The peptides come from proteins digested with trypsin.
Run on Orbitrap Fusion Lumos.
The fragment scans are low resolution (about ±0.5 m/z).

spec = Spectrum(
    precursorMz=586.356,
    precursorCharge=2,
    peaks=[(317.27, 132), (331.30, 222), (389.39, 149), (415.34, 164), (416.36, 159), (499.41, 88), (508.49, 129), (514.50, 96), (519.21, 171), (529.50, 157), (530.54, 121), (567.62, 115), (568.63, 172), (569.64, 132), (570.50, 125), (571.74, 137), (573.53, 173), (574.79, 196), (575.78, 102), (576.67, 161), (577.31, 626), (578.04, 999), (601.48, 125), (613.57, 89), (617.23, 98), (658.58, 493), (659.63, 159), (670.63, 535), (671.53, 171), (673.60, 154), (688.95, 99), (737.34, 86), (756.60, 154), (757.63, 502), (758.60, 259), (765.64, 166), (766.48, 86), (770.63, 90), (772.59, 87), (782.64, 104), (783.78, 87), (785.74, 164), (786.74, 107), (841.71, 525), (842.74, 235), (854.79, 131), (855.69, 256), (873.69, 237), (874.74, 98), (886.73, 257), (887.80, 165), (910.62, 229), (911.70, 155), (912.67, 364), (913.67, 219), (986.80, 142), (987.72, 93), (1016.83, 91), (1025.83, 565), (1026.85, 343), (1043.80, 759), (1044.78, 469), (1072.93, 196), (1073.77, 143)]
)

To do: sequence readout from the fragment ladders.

The precursor's neutral mass is 1170.697 Da, given m/z 586.356 and charge 2+.

Stepping through the y ions from the C-terminus, beginning from water plus a proton (19.018):
y 331.30: +312.28 = maybe R + R
y 673.60: +342.30 = a gap that could be R + W
y 873.69: +200.09 = a gap that could be A + E, or C + P, or L/I + S, or T + V
y 986.80: +113.11 = L/I
y 1043.80: +57.00 = G
Gap from the last y ion to MH+: 127.90 = K/Q

b-ion ladder, read starting at the N-terminus, from a single proton (1.007):
b 499.41: +498.40 = a gap that this step does not resolve
b 613.57: +114.16 = N
b 841.71: +228.14 = a gap that could be D + L/I, or E + V, or M + P, or N + N
b 912.67: +70.96 = A
b 1025.83: +113.16 = L/I
Step from the final b ion to the whole peptide (MH+ - H2O): 127.86 = K/Q

What the steps support is (K/Q)GL[200.09]N[228.14]AL(K/Q); they leave the rest open. L stands for leucine or isoleucine, which have the same mass.

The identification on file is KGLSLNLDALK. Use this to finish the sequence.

- SL: calculated 200.116, observed 200.09
- LD: calculated 228.111, observed 228.14
Its calculated mass is 1170.697 Da, and the precursor gives 1170.697.

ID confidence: 99%
Assignments: 331.30 y3, 499.41 b5, 577.31 p-H2O^2+, 613.57 b6, 673.60 y6, 841.71 b8, 842.74 b8 isotope, 855.69 y8-H2O, 873.69 y8, 874.74 y8 isotope, 912.67 b9, 913.67 b9 isotope, 986.80 y9, 987.72 y9 isotope, 1025.83 b10, 1026.85 b10 isotope, 1043.80 y10, 1044.78 y10 isotope